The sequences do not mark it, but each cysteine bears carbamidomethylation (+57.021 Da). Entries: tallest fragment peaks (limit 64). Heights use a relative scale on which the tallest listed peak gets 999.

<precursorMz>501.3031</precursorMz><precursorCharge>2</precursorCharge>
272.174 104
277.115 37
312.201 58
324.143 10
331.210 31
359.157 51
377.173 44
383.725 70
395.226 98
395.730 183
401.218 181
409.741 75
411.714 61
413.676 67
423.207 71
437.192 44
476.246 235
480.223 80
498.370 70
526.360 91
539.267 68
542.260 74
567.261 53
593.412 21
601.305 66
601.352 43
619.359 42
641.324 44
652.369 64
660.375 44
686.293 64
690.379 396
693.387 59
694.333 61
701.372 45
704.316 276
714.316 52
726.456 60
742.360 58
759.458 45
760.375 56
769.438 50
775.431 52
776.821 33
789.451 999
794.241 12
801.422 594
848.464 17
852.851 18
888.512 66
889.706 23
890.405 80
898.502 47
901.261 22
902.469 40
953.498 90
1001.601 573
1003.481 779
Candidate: LVVK[hydroxyisobutyryl]VSDR, 90%
Molecular formula: C44H80N12O14; Error: -0.0 ppm; Matched intensity: 37%; Backbone bonds with an ion: 5 of 7; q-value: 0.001; Species: Mus musculus; Neutral mass: 1000.592 Da; Order not shown by the fragments: S6-R8
Fragment annotation: y6 789.451 | parent 1001.601 | y5 690.379 | y4 476.246 | y6++ 395.226 | b4 526.360 | y7 888.512 | y3 377.173

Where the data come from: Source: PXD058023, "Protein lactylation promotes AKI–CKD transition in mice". In terms of species, the sample is from Mus musculus. Sample details: material: kidney. Digestion enzyme: trypsin. Spectrometer: timsTOF Pro. The software merged each recognised isotope cluster into one peak at charge 1.